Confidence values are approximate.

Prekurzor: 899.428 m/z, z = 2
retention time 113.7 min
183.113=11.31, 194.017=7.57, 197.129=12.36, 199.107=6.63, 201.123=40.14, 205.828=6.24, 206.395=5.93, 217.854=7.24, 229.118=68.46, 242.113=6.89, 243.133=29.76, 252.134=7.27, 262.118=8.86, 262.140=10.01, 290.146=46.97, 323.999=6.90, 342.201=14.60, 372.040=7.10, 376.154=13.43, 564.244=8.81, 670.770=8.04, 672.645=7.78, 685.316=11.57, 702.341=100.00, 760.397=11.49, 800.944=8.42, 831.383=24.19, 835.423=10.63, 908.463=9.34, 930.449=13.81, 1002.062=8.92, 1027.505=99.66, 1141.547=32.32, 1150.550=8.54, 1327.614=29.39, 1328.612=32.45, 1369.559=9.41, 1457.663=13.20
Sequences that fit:
1. DLIEGENPVEPLSDDR (99%)
Chemical formula: C75H120N20O31
Bond coverage: 9 of 15
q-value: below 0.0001
Protein match: RNA polymerase sigma-54 factor (rpoN, Q8KD61)
Protein positions: 433-448
Precursor neutral mass: 1796.841 Da
Assigned peaks:
- 197.129: PV internal
- 201.123: a2
- 229.118: b2
- 243.133: IE internal
- 290.146: y2
- 342.201: b3
- 685.316: y6-NH3
- 702.341: y6
- 831.383: y7
- 930.449: y8
- 1027.505: y9
- 1141.547: y10
- 1327.614: y12
- 1328.612: y12 13C

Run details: organism=Chlorobaculum tepidum TLS. Recorded for this sample: material: whole cell lysate; time: 20 hours post incubation. Digested with trypsin. MS/MS fragmentation: HCD.